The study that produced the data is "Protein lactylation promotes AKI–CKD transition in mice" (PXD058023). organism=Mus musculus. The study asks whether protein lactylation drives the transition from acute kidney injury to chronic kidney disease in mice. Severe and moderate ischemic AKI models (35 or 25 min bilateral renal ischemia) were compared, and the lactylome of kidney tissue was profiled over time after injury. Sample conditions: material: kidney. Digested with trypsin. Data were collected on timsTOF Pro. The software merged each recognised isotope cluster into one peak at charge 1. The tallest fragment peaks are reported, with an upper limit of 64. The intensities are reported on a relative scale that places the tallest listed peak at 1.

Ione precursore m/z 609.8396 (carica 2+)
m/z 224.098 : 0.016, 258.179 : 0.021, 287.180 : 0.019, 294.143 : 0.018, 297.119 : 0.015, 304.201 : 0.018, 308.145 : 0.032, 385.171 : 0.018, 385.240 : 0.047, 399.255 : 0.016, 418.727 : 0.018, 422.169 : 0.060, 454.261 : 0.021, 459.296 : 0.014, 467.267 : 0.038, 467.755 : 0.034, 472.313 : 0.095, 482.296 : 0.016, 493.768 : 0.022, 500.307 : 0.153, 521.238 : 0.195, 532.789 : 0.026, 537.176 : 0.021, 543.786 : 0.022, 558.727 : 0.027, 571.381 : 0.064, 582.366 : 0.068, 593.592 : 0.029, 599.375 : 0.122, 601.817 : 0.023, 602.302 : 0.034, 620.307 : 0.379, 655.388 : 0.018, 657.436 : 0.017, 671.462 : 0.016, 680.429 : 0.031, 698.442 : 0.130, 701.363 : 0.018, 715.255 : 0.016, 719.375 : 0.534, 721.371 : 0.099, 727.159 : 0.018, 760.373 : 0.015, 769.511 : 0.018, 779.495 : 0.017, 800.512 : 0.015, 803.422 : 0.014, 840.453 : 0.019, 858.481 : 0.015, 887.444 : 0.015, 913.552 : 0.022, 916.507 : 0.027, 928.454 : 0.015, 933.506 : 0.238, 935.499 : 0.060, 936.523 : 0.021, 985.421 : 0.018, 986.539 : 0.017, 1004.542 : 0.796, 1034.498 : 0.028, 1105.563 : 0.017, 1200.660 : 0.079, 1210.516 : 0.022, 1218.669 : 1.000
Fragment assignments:
a3	258.179
b7²⁺	399.255
y3	422.169
a4	472.313
b4-H2O	482.296
y8-H2O²⁺	493.768
b4	500.307
y4	521.238
a5	571.381
b5	599.375
y5	620.307
b6-H2O	680.429
b6	698.442
y6-H2O	701.363
y6	719.375
b7-H2O	779.495
y7	933.506
y8-H2O	986.539
y8	1004.542
precursor	1218.669
Top hit: TLAK(hib)VVVDC(cam)K, 90%
Mods: hydroxyisobutyrylation on K4 and carbamidomethylation on C9
Molecular formula: C53H95N13O17S
Precursor mass error: -3.5 ppm
Explained intensity: 77%
Bonds covered: 6 of 9
Source protein: Collagen alpha-1(XIV) chain (Col14a1, Q80X19)
Location: 1368-1377
Order not shown by the fragments: T1-L2, D8-K10